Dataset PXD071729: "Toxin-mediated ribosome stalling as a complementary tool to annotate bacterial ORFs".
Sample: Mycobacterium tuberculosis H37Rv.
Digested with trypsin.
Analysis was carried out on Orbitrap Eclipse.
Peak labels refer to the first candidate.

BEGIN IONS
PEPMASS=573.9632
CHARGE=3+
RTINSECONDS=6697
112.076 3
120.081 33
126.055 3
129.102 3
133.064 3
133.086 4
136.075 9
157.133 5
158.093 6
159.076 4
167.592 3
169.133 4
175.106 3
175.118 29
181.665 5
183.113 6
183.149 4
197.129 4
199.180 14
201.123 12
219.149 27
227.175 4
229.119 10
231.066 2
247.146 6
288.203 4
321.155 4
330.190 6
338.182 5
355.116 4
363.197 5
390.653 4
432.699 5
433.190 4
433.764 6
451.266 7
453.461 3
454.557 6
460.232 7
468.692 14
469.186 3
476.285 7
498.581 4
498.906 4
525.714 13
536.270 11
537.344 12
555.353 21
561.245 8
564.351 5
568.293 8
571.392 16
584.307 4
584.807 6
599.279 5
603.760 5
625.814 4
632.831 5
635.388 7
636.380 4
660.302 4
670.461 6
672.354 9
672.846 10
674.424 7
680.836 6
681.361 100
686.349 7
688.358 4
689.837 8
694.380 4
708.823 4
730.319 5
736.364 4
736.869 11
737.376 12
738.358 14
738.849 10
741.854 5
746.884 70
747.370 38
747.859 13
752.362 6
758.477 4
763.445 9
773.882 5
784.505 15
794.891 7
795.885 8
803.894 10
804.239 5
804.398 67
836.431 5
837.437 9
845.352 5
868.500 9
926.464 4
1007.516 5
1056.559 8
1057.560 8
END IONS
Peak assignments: 175.12 is y1 | 288.20 is y2 | 571.39 is y5 | 670.46 is y6 | 784.51 is y7 | 625.81 is y12++ | 689.84 is y13++ | 803.89 is y15++ | 536.27 is y15+++ | 227.18 is b2 | 158.09 is y1-NH3 | 460.23 is y8-H2O++ | 680.84 is y13-H2O++ | 738.85 is y14-NH3++ | 794.89 is y15-H2O++ | 199.18 is a2
Proposed peptide: LLDQGQAGDNVGLLLR + a calcium ion in place of two protons (+37.947 Da) (site open) [90%]
Organism: Mycobacterium tuberculosis
Neutral mass: 1718.868 Da